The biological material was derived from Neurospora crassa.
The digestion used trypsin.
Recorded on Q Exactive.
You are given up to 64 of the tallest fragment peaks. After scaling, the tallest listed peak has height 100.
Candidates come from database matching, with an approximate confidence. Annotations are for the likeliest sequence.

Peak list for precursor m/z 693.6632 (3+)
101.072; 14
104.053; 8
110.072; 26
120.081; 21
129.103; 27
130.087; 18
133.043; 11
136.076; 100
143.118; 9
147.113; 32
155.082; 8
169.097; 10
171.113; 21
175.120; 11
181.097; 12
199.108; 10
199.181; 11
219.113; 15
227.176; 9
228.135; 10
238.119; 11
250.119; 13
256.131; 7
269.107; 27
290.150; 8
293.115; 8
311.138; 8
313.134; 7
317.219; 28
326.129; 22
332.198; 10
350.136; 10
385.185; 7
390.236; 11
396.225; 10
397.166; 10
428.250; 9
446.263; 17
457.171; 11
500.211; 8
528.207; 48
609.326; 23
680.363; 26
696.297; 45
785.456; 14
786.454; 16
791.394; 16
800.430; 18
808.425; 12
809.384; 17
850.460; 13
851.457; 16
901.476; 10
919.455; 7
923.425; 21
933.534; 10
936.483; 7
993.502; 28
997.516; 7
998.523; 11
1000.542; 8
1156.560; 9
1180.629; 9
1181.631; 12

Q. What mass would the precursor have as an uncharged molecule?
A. 2077.968 Da [(m/z − 1.00728) × 3].

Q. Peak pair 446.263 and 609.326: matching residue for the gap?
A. The spacing comes out at 163.063. That corresponds to tyrosine (Y), residue mass 163.063.

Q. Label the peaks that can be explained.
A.
m/z 147.113: y(1)
m/z 317.219: y(3)
m/z 446.263: y(4)
m/z 609.326: y(5)
m/z 680.363: y(6)
m/z 808.425: y(7)
m/z 936.483: y(8)
m/z 993.502: y(9)
m/z 1156.560: y(10)
m/z 269.107: b(2)
m/z 326.129: b(3)
m/z 457.171: b(4)
m/z 528.207: b(5)
m/z 313.134: b(6)++
m/z 696.297: b(7)
m/z 809.384: b(8)
m/z 923.425: b(9)
m/z 129.103: y(1)-H2O
m/z 130.087: y(1)-NH3
m/z 428.250: y(4)-H2O
m/z 791.394: y(7)-NH3
m/z 919.455: y(8)-NH3
m/z 500.211: a(5)
m/z 143.118: internal-GL-CO
m/z 169.097: internal-AP
m/z 171.113: internal-GL
m/z 228.135: internal-LN
m/z 293.115: internal-YE
m/z 350.136: internal-YEG
m/z 385.185: internal-GQQA
m/z 396.225: internal-PALN
m/z 397.166: internal-HGMA
m/z 101.072: Imm-Q
m/z 104.053: Imm-M
m/z 110.072: Imm-H
m/z 136.076: Imm-Y

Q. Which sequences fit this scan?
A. MHGMAPALNYGQQAYEGLK (confidence 0.99)

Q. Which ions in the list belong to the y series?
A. y1, y3, y4, y5, y6, y7, y8, y9 and y10.

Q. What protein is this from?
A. Branched-chain-amino-acid aminotransferase (NCU00792, Q7SFT9), residues 52 to 70.

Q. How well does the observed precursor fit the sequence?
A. m/z calculated: 693.6644. Resulting error: -1.7 ppm.